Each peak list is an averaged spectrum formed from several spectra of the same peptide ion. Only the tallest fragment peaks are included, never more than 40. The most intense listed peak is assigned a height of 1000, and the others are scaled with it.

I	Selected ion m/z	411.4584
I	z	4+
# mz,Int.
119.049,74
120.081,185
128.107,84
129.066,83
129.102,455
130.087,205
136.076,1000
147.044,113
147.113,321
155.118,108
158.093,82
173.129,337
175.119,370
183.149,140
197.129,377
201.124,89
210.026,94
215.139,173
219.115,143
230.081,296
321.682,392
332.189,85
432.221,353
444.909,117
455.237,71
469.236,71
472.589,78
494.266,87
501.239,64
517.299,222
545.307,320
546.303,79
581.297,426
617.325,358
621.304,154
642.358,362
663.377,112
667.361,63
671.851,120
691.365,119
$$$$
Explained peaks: 175.119 y1, 432.221 y3, 545.307 y4, 642.358 y5, 321.682 y5(2+), 617.325 y11(2+), 444.909 y12(3+), 501.239 b9(2+), 158.093 y1-NH3, 136.076 immonium Y, 546.303 y4 iso1
Matches: {"YM[Oxidation]VGGRPSHPLQER": "very likely"}
Modifications: oxidation on M2
Chemical formula: C70H111N23O21S
Calculated monoisotopic mass: 1641.8046 Da
Share of listed intensity explained: 42%
Bond coverage: 6 of 13
Protein match: L-threonine dehydratase biosynthetic IlvA (ilvA, P04968)
Position in protein: 421-434
Protein's organism: Escherichia coli
Residues the ladder does not order: Y1-M2, G4-H9, Q12-E13

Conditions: Biological source: Escherichia coli. Frag. method: HCD.